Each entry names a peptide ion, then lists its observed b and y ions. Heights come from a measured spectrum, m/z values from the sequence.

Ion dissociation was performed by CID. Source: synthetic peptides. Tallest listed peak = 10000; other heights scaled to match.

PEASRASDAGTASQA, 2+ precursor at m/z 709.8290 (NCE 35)
mass=218.114, intensity=460, ion=y2
mass=227.103, intensity=343, ion=b2
mass=298.140, intensity=443, ion=b3
mass=305.146, intensity=1296, ion=y3
mass=376.183, intensity=600, ion=y4
mass=385.172, intensity=146, ion=b4
mass=407.688, intensity=95, ion=b8++
mass=443.207, intensity=222, ion=b9++
mass=471.717, intensity=169, ion=b10++
mass=477.230, intensity=328, ion=y5
mass=522.241, intensity=679, ion=b11++
mass=534.252, intensity=1126, ion=y6
mass=541.273, intensity=1034, ion=b5
mass=557.760, intensity=1675, ion=b12++
mass=596.781, intensity=130, ion=y13++
mass=601.276, intensity=1920, ion=b13++
mass=605.289, intensity=2598, ion=y7
mass=612.310, intensity=1809, ion=b6
mass=661.303, intensity=112, ion=y14++
mass=665.305, intensity=10000, ion=b14++
mass=699.342, intensity=1105, ion=b7
mass=720.316, intensity=152, ion=y8
mass=807.348, intensity=383, ion=y9
mass=814.369, intensity=5474, ion=b8
mass=878.385, intensity=390, ion=y10
mass=885.406, intensity=3979, ion=b9
mass=942.428, intensity=1552, ion=b10
mass=1034.486, intensity=200, ion=y11
mass=1043.475, intensity=2737, ion=b11
mass=1114.512, intensity=5679, ion=b12
mass=1121.518, intensity=388, ion=y12
mass=1192.555, intensity=1046, ion=y13
mass=1201.544, intensity=2693, ion=b13
mass=1321.598, intensity=124, ion=y14

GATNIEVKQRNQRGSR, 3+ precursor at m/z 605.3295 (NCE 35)
mass=175.119, intensity=187, ion=y1
mass=230.114, intensity=525, ion=b3
mass=238.140, intensity=186, ion=y4++
mass=262.151, intensity=83, ion=y2
mass=302.170, intensity=727, ion=y5++
mass=319.172, intensity=771, ion=y3
mass=344.156, intensity=518, ion=b4
mass=359.191, intensity=999, ion=y6++
mass=407.227, intensity=269, ion=b8++
mass=437.242, intensity=773, ion=y7++
mass=457.241, intensity=1282, ion=b5
mass=471.256, intensity=608, ion=b9++
mass=475.274, intensity=439, ion=y4
mass=501.271, intensity=1348, ion=y8++
mass=549.307, intensity=618, ion=b10++
mass=565.318, intensity=1959, ion=y9++
mass=586.283, intensity=3616, ion=b6
mass=606.328, intensity=431, ion=b11++
mass=614.853, intensity=3215, ion=y10++
mass=679.374, intensity=10000, ion=y11++
mass=685.352, intensity=1162, ion=b7
mass=717.375, intensity=358, ion=y6
mass=735.916, intensity=4656, ion=y12++
mass=748.408, intensity=1373, ion=b13++
mass=776.919, intensity=1371, ion=b14++
mass=792.938, intensity=5444, ion=y13++
mass=813.446, intensity=1442, ion=b8
mass=820.435, intensity=3213, ion=b15++
mass=843.461, intensity=3960, ion=y14++
mass=878.980, intensity=119, ion=y15++
mass=941.505, intensity=134, ion=b9
mass=1097.606, intensity=288, ion=b10
mass=1211.649, intensity=162, ion=b11
mass=1339.708, intensity=73, ion=b12
mass=1357.741, intensity=43, ion=y11
mass=1495.809, intensity=13, ion=b13

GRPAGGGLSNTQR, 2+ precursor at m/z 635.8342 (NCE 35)
mass=214.130, intensity=1517, ion=b2
mass=248.635, intensity=9, ion=b6++
mass=277.146, intensity=70, ion=b7++
mass=303.178, intensity=254, ion=y2
mass=311.183, intensity=85, ion=b3
mass=333.688, intensity=67, ion=b8++
mass=377.204, intensity=38, ion=b9++
mass=382.220, intensity=237, ion=b4
mass=388.206, intensity=28, ion=y7++
mass=404.225, intensity=245, ion=y3
mass=434.225, intensity=73, ion=b10++
mass=439.241, intensity=163, ion=b5
mass=445.228, intensity=80, ion=y9++
mass=480.746, intensity=58, ion=y10++
mass=484.749, intensity=418, ion=b11++
mass=496.263, intensity=181, ion=b6
mass=518.268, intensity=282, ion=y4
mass=529.273, intensity=3816, ion=y11++
mass=548.778, intensity=270, ion=b12++
mass=553.284, intensity=282, ion=b7
mass=605.300, intensity=1738, ion=y5
mass=607.323, intensity=326, ion=y12++
mass=666.368, intensity=736, ion=b8
mass=718.384, intensity=341, ion=y6
mass=753.400, intensity=506, ion=b9
mass=775.406, intensity=525, ion=y7
mass=832.427, intensity=698, ion=y8
mass=867.443, intensity=859, ion=b10
mass=889.449, intensity=2150, ion=y9
mass=960.486, intensity=709, ion=y10
mass=968.491, intensity=681, ion=b11
mass=1057.538, intensity=10000, ion=y11
mass=1096.549, intensity=1907, ion=b12
mass=1213.640, intensity=2, ion=y12

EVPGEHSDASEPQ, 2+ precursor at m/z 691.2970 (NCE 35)
mass=229.118, intensity=104, ion=b2
mass=244.129, intensity=3662, ion=y2
mass=326.171, intensity=5, ion=b3
mass=373.172, intensity=172, ion=y3
mass=460.204, intensity=146, ion=y4
mass=500.204, intensity=3, ion=y9++
mass=505.215, intensity=24, ion=b10++
mass=512.235, intensity=25, ion=b5
mass=531.241, intensity=116, ion=y5
mass=569.736, intensity=83, ion=b11++
mass=577.241, intensity=10000, ion=y11++
mass=618.262, intensity=391, ion=b12++
mass=626.776, intensity=27, ion=y12++
mass=646.268, intensity=39, ion=y6
mass=649.294, intensity=72, ion=b6
mass=733.300, intensity=66, ion=y7
mass=736.326, intensity=62, ion=b7
mass=851.353, intensity=142, ion=b8
mass=870.359, intensity=109, ion=y8
mass=922.390, intensity=483, ion=b9
mass=999.401, intensity=22, ion=y9
mass=1009.422, intensity=722, ion=b10
mass=1056.423, intensity=90, ion=y10
mass=1138.465, intensity=6924, ion=b11
mass=1153.476, intensity=1233, ion=y11
mass=1235.517, intensity=24, ion=b12

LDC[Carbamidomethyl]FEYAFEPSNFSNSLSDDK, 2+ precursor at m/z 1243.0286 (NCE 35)
mass=377.167, intensity=64, ion=y3
mass=389.149, intensity=80, ion=b3
mass=464.199, intensity=241, ion=y4
mass=536.217, intensity=80, ion=b4
mass=577.283, intensity=151, ion=y5
mass=607.270, intensity=62, ion=y11++
mass=664.315, intensity=182, ion=y6
mass=665.260, intensity=278, ion=b5
mass=720.318, intensity=24, ion=y13++
mass=778.358, intensity=187, ion=y7
mass=828.323, intensity=475, ion=b6
mass=829.371, intensity=139, ion=y15++
mass=865.390, intensity=676, ion=y8
mass=899.360, intensity=742, ion=b7
mass=975.424, intensity=131, ion=y17++
mass=1012.458, intensity=560, ion=y9
mass=1046.429, intensity=1367, ion=b8
mass=1048.958, intensity=108, ion=y18++
mass=1126.501, intensity=316, ion=y10
mass=1128.973, intensity=600, ion=y19++
mass=1175.471, intensity=3696, ion=b9
mass=1186.487, intensity=190, ion=y20++
mass=1213.533, intensity=484, ion=y11
mass=1272.524, intensity=93, ion=b10
mass=1310.586, intensity=10000, ion=y12
mass=1359.556, intensity=51, ion=b11
mass=1439.629, intensity=2834, ion=y13
mass=1473.599, intensity=162, ion=b12
mass=1586.697, intensity=1941, ion=y14
mass=1620.667, intensity=406, ion=b13
mass=1657.734, intensity=1321, ion=y15
mass=1707.700, intensity=106, ion=b14
mass=1820.797, intensity=741, ion=y16
mass=1821.742, intensity=480, ion=b15
mass=1908.775, intensity=53, ion=b16
mass=1949.840, intensity=173, ion=y17

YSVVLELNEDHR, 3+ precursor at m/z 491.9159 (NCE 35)
mass=156.593, intensity=76, ion=y2++
mass=175.119, intensity=311, ion=y1
mass=251.103, intensity=1914, ion=b2
mass=312.178, intensity=233, ion=y2
mass=335.649, intensity=215, ion=y5++
mass=350.171, intensity=306, ion=b3
mass=392.191, intensity=755, ion=y6++
mass=427.205, intensity=182, ion=y3
mass=449.239, intensity=480, ion=b4
mass=456.712, intensity=1177, ion=y7++
mass=513.254, intensity=3977, ion=y8++
mass=556.247, intensity=206, ion=y4
mass=562.788, intensity=4805, ion=y9++
mass=612.323, intensity=10000, ion=y10++
mass=650.314, intensity=317, ion=b11++
mass=655.839, intensity=6948, ion=y11++
mass=670.290, intensity=294, ion=y5
mass=691.366, intensity=139, ion=b6
mass=783.374, intensity=129, ion=y6
mass=912.417, intensity=60, ion=y7
mass=1025.501, intensity=28, ion=y8
mass=1162.563, intensity=38, ion=b10

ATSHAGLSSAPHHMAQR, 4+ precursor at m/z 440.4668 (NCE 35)
mass=173.092, intensity=566, ion=b2
mass=175.119, intensity=142, ion=y1
mass=199.095, intensity=74, ion=b4++
mass=214.776, intensity=32, ion=y5+++
mass=234.614, intensity=61, ion=b5++
mass=253.131, intensity=49, ion=y4++
mass=260.124, intensity=47, ion=b3
mass=260.462, intensity=44, ion=y6+++
mass=263.124, intensity=16, ion=b6++
mass=292.813, intensity=320, ion=y7+++
mass=303.178, intensity=174, ion=y2
mass=316.492, intensity=107, ion=y8+++
mass=319.666, intensity=345, ion=b7++
mass=321.661, intensity=556, ion=y5++
mass=345.503, intensity=648, ion=y9+++
mass=363.182, intensity=626, ion=b8++
mass=373.184, intensity=160, ion=b12+++
mass=374.514, intensity=2754, ion=y10+++
mass=390.190, intensity=612, ion=y6++
mass=397.183, intensity=110, ion=b4
mass=406.698, intensity=515, ion=b9++
mass=412.208, intensity=367, ion=y11+++
mass=431.216, intensity=10000, ion=y12+++
mass=442.217, intensity=27, ion=b10++
mass=454.895, intensity=169, ion=y13+++
mass=468.220, intensity=106, ion=b5
mass=474.235, intensity=916, ion=y8++
mass=486.230, intensity=158, ion=b15+++
mass=490.743, intensity=27, ion=b11++
mass=505.255, intensity=389, ion=y4
mass=517.751, intensity=3840, ion=y9++
mass=525.242, intensity=274, ion=b6
mass=528.916, intensity=133, ion=b16+++
mass=529.592, intensity=8306, ion=y15+++
mass=559.273, intensity=419, ion=b12++
mass=561.267, intensity=4124, ion=y10++
mass=563.274, intensity=2969, ion=y16+++
mass=617.809, intensity=217, ion=y11++
mass=627.802, intensity=87, ion=b13++
mass=638.326, intensity=685, ion=b7
mass=642.314, intensity=1053, ion=y5
mass=646.320, intensity=130, ion=y12++
mass=681.838, intensity=377, ion=y13++
mass=693.323, intensity=33, ion=b14++
mass=725.358, intensity=204, ion=b8
mass=728.841, intensity=12, ion=b15++
mass=750.368, intensity=21, ion=y14++
mass=779.373, intensity=42, ion=y6
mass=792.870, intensity=9, ion=b16++
mass=812.390, intensity=99, ion=b9
mass=844.408, intensity=9, ion=y16++
mass=876.426, intensity=42, ion=y7
mass=883.427, intensity=33, ion=b10
mass=980.480, intensity=8, ion=b11
mass=1117.538, intensity=7, ion=b12

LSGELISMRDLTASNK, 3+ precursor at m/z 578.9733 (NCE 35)
mass=201.123, intensity=392, ion=b2
mass=210.116, intensity=12, ion=y4++
mass=258.145, intensity=33, ion=b3
mass=261.156, intensity=36, ion=y2
mass=317.182, intensity=24, ion=y6++
mass=348.188, intensity=27, ion=y3
mass=387.187, intensity=246, ion=b4
mass=419.225, intensity=129, ion=y4
mass=452.746, intensity=150, ion=y8++
mass=494.268, intensity=201, ion=b9++
mass=500.271, intensity=334, ion=b5
mass=518.266, intensity=264, ion=y9++
mass=520.273, intensity=338, ion=y5
mass=551.782, intensity=238, ion=b10++
mass=561.782, intensity=1353, ion=y10++
mass=608.324, intensity=210, ion=b11++
mass=613.356, intensity=263, ion=b6
mass=618.324, intensity=1892, ion=y11++
mass=633.357, intensity=129, ion=y6
mass=658.848, intensity=117, ion=b12++
mass=674.866, intensity=1952, ion=y12++
mass=694.366, intensity=109, ion=b13++
mass=700.388, intensity=76, ion=b7
mass=739.388, intensity=522, ion=y13++
mass=748.384, intensity=165, ion=y7
mass=767.898, intensity=10000, ion=y14++
mass=811.414, intensity=5024, ion=y15++
mass=831.428, intensity=36, ion=b8
mass=904.485, intensity=11, ion=y8
mass=987.529, intensity=37, ion=b9
mass=1035.525, intensity=2, ion=y9
mass=1102.556, intensity=24, ion=b10
mass=1122.557, intensity=6, ion=y10
mass=1215.640, intensity=7, ion=b11
mass=1387.725, intensity=2, ion=b13
mass=1474.757, intensity=2, ion=b14

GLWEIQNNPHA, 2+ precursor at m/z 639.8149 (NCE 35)
mass=227.114, intensity=1581, ion=y2
mass=324.167, intensity=4246, ion=y3
mass=357.192, intensity=890, ion=b3
mass=397.201, intensity=100, ion=y7++
mass=438.210, intensity=3284, ion=y4
mass=486.235, intensity=2559, ion=b4
mass=552.253, intensity=4958, ion=y5
mass=554.762, intensity=10000, ion=y9++
mass=595.291, intensity=1171, ion=b10++
mass=599.319, intensity=4385, ion=b5
mass=611.304, intensity=224, ion=y10++
mass=680.311, intensity=5464, ion=y6
mass=727.377, intensity=1774, ion=b6
mass=793.395, intensity=4221, ion=y7
mass=841.420, intensity=2352, ion=b7
mass=922.438, intensity=2815, ion=y8
mass=955.463, intensity=2307, ion=b8
mass=1052.516, intensity=49, ion=b9
mass=1108.517, intensity=210, ion=y9
mass=1189.575, intensity=8, ion=b10

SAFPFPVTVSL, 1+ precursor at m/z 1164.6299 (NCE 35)
mass=403.198, intensity=79, ion=b4
mass=419.250, intensity=74, ion=y4
mass=518.318, intensity=83, ion=y5
mass=550.266, intensity=315, ion=b5
mass=615.371, intensity=4373, ion=y6
mass=647.319, intensity=152, ion=b6
mass=746.387, intensity=2844, ion=b7
mass=762.440, intensity=291, ion=y7
mass=847.435, intensity=1216, ion=b8
mass=859.492, intensity=8955, ion=y8
mass=946.503, intensity=10000, ion=b9
mass=1006.561, intensity=5020, ion=y9
mass=1033.535, intensity=5215, ion=b10
mass=1077.598, intensity=68, ion=y10

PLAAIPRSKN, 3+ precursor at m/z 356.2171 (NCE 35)
mass=131.081, intensity=4, ion=y2++
mass=133.061, intensity=142, ion=y1
mass=211.144, intensity=1602, ion=b2
mass=261.156, intensity=44, ion=y2
mass=282.181, intensity=329, ion=b3
mass=301.174, intensity=730, ion=y5++
mass=348.188, intensity=116, ion=y3
mass=353.218, intensity=17, ion=b4
mass=357.716, intensity=11, ion=y6++
mass=360.232, intensity=13, ion=b7++
mass=393.235, intensity=852, ion=y7++
mass=403.748, intensity=224, ion=b8++
mass=428.754, intensity=10000, ion=y8++
mass=466.302, intensity=94, ion=b5
mass=467.795, intensity=233, ion=b9++
mass=485.296, intensity=2491, ion=y9++
mass=504.289, intensity=51, ion=y4
mass=563.355, intensity=4, ion=b6
mass=601.342, intensity=2382, ion=y5
mass=714.426, intensity=177, ion=y6
mass=785.463, intensity=180, ion=y7
mass=806.488, intensity=1, ion=b8
mass=856.500, intensity=8, ion=y8